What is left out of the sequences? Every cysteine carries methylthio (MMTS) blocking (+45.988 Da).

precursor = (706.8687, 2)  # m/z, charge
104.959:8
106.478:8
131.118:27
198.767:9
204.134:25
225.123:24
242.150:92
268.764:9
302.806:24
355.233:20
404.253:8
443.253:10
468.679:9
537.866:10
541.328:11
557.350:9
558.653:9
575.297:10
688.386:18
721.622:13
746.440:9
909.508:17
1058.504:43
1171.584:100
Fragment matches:
  204.134 y2
  225.123 b2-NH3
  242.150 b2
  355.233 b3
  404.253 y4
  746.440 y7
  909.508 y8
  1058.504 y9
  1171.584 y10
Proposed peptides:
1. LQLCYQLTTVGK (very strong)
Modifications: only the fixed ones | Error: +1.8 ppm | Share of listed intensity explained: 65% | Backbone bonds with an ion: 6 of 11 | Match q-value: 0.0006 | Order not shown by the fragments: L1-Q2, Q6-T8, T9-V10, G11-K12

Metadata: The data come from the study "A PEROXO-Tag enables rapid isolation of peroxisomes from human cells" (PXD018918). The sample originates from Homo sapiens. Recorded for this sample: strain: HEK293T; material: whole-cell lysate; extract: none (whole-cell digest); pool: Control-PEROXO and HA-PEROXO cells combined, high pH fractionated. The protein sample was treated with trypsin for digestion. The experiment used Q Exactive HF-X as its mass spectrometer.